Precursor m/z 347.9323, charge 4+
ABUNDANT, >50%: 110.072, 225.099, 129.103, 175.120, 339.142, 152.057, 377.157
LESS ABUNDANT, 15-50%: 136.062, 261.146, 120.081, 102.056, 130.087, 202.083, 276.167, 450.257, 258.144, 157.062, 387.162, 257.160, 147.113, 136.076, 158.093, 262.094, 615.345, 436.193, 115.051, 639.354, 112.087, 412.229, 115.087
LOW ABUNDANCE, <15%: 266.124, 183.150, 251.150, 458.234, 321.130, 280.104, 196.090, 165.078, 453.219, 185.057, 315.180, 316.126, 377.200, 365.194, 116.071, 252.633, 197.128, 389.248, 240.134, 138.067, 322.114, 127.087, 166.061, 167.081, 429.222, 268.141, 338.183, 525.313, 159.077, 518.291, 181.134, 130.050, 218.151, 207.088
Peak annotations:
| m/z | ion |
|---|---|
| 110.072 | immonium H |
| 129.103 | y1-H2O |
| 130.087 | y1-NH3 |
| 147.113 | y1 |
| 207.088 | b2-H2O |
| 225.099 | b2 |
| 257.160 | y2-H2O |
| 258.144 | y2-NH3 |
| 316.126 | int(SNN) |
| 321.130 | b3-H2O |
| 322.114 | b3-NH3 |
| 339.142 | b3 |
| 365.194 | int(NLH) |
| 377.200 | y6^2 |
| 412.229 | y3 |
| 436.193 | b4 |
| 525.313 | y4 |
| 639.354 | y5 |
Call: SHNPISNNLHQK
Conf.: 99%
Also possible: n/a
Modified residues: none; Elemental formula: C58H93N21O19; Mass error: +3.2 ppm; Backbone bonds with an ion: 8 of 11; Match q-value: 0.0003; Taxon: Neurospora crassa; Precursor neutral mass: 1387.700 Da; Stretches of unproven order: S1-H2, I5-S6, H10-Q11

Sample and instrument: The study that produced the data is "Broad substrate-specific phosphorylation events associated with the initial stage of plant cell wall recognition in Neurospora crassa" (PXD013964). The sample material stems from Neurospora crassa. Sample details: strain: FGSC 2489; genotype: wild type; medium: Vogel's salts, pre-grown on 2% sucrose; treatment: D-xylose; dose: 2 mM; time: 2 minute. The digestion used trypsin. Mass spectrometer: Q Exactive.